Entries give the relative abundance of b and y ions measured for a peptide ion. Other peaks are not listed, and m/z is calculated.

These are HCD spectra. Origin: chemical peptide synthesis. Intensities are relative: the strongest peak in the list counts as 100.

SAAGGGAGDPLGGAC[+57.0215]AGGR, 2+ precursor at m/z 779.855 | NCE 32
* 159.076/10 (b2)
* 175.119/2 (y1)
* 230.114/4 (b3)
* 232.140/2 (y2)
* 287.135/2 (b4)
* 289.162/6 (y3)
* 344.156/2 (b5)
* 360.199/4 (y4)
* 401.178/4 (b6)
* 458.227/11 (y10²⁺)
* 472.215/3 (b7)
* 515.740/1 (y11²⁺)
* 520.230/6 (y5)
* 529.237/1 (b8)
* 591.267/3 (y6)
* 636.791/1 (y15²⁺)
* 644.263/5 (b9)
* 648.288/8 (y7)
* 665.302/1 (y16²⁺)
* 700.820/1 (y17²⁺)
* 705.310/33 (y8)
* 736.339/1 (y18²⁺)
* 741.316/1 (b10)
* 818.394/6 (y9)
* 854.400/1 (b11)
* 911.422/1 (b12)
* 915.447/100 (y10)
* 1030.474/6 (y11)
* 1087.495/21 (y12)
* 1158.532/6 (y13)
* 1215.553/6 (y14)
* 1272.575/4 (y15)
* 1329.596/5 (y16)
* 1400.634/1 (y17)

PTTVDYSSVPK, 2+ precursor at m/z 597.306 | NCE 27
* 147.113/20 (y1)
* 199.108/37 (b2)
* 244.166/100 (y2)
* 300.155/12 (b3)
* 399.224/7 (b4)
* 514.251/13 (b5)
* 517.298/6 (y5)
* 680.361/12 (y6)
* 795.388/46 (y7)
* 894.457/25 (y8)
* 995.504/74 (y9)
* 1096.552/35 (y10)

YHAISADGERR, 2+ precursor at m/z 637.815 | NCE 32
* 175.119/54 (y1)
* 301.130/100 (b2)
* 331.220/22 (y2)
* 372.167/73 (b3)
* 485.251/13 (b4)
* 487.754/29 (y9²⁺)
* 517.284/62 (y4)
* 556.284/38 (y10²⁺)
* 632.311/9 (y5)
* 643.320/7 (b6)
* 758.347/33 (b7)
* 790.380/19 (y7)
* 903.464/12 (y8)
* 944.411/12 (b9)
* 974.501/26 (y9)
* 1100.512/9 (b10)

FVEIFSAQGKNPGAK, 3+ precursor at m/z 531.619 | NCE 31
* 147.113/58 (y1)
* 247.144/30 (b2)
* 372.224/21 (y4)
* 376.187/17 (b3)
* 400.225/12 (y8²⁺)
* 479.259/23 (y10²⁺)
* 486.267/13 (y5)
* 552.793/60 (y11²⁺)
* 609.336/33 (y12²⁺)
* 611.317/9 (b11²⁺)
* 671.383/23 (y7)
* 673.857/100 (y13²⁺)
* 723.391/29 (y14²⁺)
* 799.442/11 (y8)
* 957.511/17 (y10)
* 1104.580/10 (y11)

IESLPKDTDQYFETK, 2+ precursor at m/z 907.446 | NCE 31
* 147.113/12 (y1)
* 243.134/59 (b2)
* 248.160/46 (y2)
* 330.166/78 (b3)
* 377.203/12 (y3)
* 524.271/20 (y4)
* 564.283/4 (b10²⁺)
* 637.799/11 (y10²⁺)
* 686.325/100 (y11²⁺)
* 687.335/11 (y5)
* 742.867/5 (y12²⁺)
* 786.383/28 (y13²⁺)
* 815.393/18 (y6)
* 850.904/12 (y14²⁺)
* 930.420/4 (y7)
* 999.499/11 (b9)
* 1031.468/15 (y8)
* 1127.558/12 (b10)
* 1146.495/32 (y9)
* 1274.590/11 (y10)
* 1290.621/5 (b11)
* 1371.643/87 (y11)
* 1566.732/3 (b13)
* 1571.759/3 (y13)

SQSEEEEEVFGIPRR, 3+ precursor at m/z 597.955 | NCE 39
* 175.119/61 (y1)
* 214.640/4 (y3²⁺)
* 216.098/66 (b2)
* 271.182/2 (y4²⁺)
* 299.693/5 (y5²⁺)
* 303.130/8 (b3)
* 331.220/1 (y2)
* 373.227/15 (y6²⁺)
* 422.761/28 (y7²⁺)
* 428.273/30 (y3)
* 487.283/27 (y8²⁺)
* 541.357/1 (y4)
* 551.804/28 (y9²⁺)
* 598.378/21 (y5)
* 616.325/34 (y10²⁺)
* 680.846/39 (y11²⁺)
* 745.368/9 (y12²⁺)
* 745.447/15 (y6)
* 788.884/100 (y13²⁺)
* 844.515/5 (y7)
* 973.558/7 (y8)
* 1102.600/4 (y9)